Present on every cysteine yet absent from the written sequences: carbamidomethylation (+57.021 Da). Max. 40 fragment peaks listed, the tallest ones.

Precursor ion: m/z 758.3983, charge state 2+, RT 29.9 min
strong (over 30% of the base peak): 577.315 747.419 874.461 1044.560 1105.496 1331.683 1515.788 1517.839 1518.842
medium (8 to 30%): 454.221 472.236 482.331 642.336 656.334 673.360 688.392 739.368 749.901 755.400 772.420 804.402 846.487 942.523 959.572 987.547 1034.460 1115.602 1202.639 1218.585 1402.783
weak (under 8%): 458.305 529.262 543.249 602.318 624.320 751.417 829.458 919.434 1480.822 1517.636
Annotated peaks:
454.22: b5-H2O
458.31: y4
472.24: b5
529.26: b6
642.34: b7
688.39: y6
739.37: b8-H2O
749.90: precursor-NH3(2+)
874.46: y8
987.55: y9
1044.56: y10
1115.60: y11
1202.64: y12
1331.68: y13
1515.79: precursor
Suggested sequence: LAESAGLDATEVLAR (near certain)
Modifications: none
Calculated monoisotopic mass: 1514.7940 Da
Share of listed intensity explained: 44%
Bonds covered: 8 of 14
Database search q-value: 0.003
Protein match: T-complex protein 1 subunit theta (PDIGIT_LOCUS7537, A0A9W4XVG0)
Location: 452-466
Protein's organism: Periconia digitata
Neutral mass: 1514.782 Da
Peptide ends: one end was not made by the enzyme

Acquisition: Sample species: Periconia digitata. Sample details: strain: Y3 (CNCM I-4278); material: mycelium. Digest: trypsin. Mass spectrometer used: timsTOF Pro.